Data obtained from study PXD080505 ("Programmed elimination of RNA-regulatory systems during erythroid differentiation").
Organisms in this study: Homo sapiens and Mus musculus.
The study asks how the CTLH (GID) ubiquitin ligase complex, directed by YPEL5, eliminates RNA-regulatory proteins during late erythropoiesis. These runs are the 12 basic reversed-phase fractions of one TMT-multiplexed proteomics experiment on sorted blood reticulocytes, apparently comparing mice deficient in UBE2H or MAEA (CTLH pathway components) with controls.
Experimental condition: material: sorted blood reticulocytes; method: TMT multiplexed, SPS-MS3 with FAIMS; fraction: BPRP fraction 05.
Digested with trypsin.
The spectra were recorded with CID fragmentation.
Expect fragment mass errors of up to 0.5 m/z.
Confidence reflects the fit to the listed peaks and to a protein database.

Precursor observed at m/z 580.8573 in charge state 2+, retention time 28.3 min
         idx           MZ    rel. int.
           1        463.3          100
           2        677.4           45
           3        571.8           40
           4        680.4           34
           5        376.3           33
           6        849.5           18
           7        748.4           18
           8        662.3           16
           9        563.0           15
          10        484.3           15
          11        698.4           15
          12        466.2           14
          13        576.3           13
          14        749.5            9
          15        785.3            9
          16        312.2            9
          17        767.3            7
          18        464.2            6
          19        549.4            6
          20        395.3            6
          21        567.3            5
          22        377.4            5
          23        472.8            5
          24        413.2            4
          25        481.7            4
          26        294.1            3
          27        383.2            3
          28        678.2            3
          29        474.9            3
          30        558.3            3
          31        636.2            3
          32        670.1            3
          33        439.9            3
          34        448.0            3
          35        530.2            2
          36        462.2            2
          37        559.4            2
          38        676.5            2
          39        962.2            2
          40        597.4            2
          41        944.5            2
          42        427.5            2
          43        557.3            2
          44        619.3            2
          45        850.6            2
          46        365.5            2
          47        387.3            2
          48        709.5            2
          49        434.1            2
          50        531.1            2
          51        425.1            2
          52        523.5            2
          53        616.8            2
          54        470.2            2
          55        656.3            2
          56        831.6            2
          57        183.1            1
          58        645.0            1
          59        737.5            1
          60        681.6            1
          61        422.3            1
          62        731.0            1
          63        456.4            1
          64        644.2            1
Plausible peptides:
1. TPLTATLSK(tmt) - 99%
Modified residues: a TMT 6/10/11-plex tag on K9
Elemental formula: C49[13C]4H94N11[15N]O16
Monoisotopic mass: 1159.7015 Da
Matched intensity: 78%
Backbone bonds with an ion: 7 of 8
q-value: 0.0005
Species: Homo sapiens
Neutral mass: 1159.700 Da
Order not shown by the fragments: T1-P2
Annotated peaks:
b3-H2O: 294.1
b3: 312.2
y1: 376.3
y1 isotope: 377.4
b4-H2O: 395.3
b4: 413.2
y2: 463.3
y2 isotope: 464.2
b5-H2O: 466.2
y7^2: 481.7
b5: 484.3
b6-H2O: 567.3
precursor-H2O^2: 571.8
y3: 576.3
y4: 677.4
b7-H2O: 680.4
b7-H2O isotope: 681.6
b7: 698.4
y5: 748.4
y5 isotope: 749.5
b8: 785.3
y6: 849.5
y6 isotope: 850.6
y7-H2O: 944.5